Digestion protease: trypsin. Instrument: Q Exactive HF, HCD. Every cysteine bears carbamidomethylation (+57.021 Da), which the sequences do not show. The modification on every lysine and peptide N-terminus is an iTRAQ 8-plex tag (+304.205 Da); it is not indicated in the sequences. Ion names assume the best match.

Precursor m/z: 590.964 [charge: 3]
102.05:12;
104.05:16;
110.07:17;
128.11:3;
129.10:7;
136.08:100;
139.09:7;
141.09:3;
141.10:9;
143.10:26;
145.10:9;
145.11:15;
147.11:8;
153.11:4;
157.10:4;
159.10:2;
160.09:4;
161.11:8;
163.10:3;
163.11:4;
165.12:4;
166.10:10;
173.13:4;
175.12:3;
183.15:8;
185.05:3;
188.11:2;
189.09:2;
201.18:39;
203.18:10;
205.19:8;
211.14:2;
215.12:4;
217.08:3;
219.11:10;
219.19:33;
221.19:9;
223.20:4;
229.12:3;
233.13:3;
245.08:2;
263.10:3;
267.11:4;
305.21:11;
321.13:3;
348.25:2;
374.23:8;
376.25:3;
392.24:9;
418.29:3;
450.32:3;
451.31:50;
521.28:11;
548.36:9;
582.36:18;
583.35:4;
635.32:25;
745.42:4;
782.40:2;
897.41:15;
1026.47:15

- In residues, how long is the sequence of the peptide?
  Residues: 9.

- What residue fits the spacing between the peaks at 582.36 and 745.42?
  Subtraction gives 163.06, which matches the residue mass of tyrosine (Y) (163.06).

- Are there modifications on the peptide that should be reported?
  No, nothing to report.

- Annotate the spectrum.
  y1	451.31
y2	582.36
y3	745.42
b1	392.24
b2	521.28
b3	635.32
b4	782.40
b5	897.41
b6	1026.47
int DE-CO	217.08
int DE	245.08
int FD	263.10
Imm-E	102.05
Imm-M	104.05
Imm-Y	136.08
cleaved tag	305.21

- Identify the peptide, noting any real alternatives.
  SENFDEYMK
Assignment confidence: very high, 99%

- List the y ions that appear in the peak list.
  y1, y2 and y3.